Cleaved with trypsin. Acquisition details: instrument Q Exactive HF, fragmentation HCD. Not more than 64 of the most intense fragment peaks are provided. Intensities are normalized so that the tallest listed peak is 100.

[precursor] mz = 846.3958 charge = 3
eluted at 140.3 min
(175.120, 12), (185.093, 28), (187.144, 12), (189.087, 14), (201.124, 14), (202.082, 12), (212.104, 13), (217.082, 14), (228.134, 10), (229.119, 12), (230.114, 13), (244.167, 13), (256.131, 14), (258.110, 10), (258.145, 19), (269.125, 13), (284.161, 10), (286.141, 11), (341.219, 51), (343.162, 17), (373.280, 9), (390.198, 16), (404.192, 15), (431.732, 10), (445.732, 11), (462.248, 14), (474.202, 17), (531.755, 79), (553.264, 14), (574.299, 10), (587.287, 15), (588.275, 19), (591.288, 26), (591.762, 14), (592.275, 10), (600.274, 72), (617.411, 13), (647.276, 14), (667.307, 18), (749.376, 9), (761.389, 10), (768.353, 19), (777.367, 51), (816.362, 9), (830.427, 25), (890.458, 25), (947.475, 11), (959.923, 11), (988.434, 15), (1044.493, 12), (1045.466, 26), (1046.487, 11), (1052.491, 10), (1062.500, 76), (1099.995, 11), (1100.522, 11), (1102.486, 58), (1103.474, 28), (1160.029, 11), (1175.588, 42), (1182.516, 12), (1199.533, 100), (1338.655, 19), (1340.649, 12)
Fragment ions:
DI-CO internal 201.124
PGG internal 212.104
DI internal 229.119
y_2-H2O 258.145
PGGG internal 269.125
IGD internal 286.141
y_3 390.198
b_8++ 445.732
b_5 462.248
b_10++ 531.755
y_4 553.264
b_6 591.288
y_11-NH3++ 591.762
y_11++ 600.274
y_5 667.307
a_7 749.376
y_6 768.353
b_7 777.367
b_8 890.458
b_9 947.475
y_8 988.434
b_10-H2O 1044.493
y_9 1045.466
b_10 1062.500
y_10 1102.486
b_11 1175.588
y_11-NH3 1182.516
y_11 1199.533
b_12 1338.655
Sequence: PGHGLEWIGDIYPGGGYTNYNEK - confident, 99%
Modified residues: none; Mass error: -0.1 ppm; Share of listed intensity explained: 62%; Precursor neutral mass: 2536.166 Da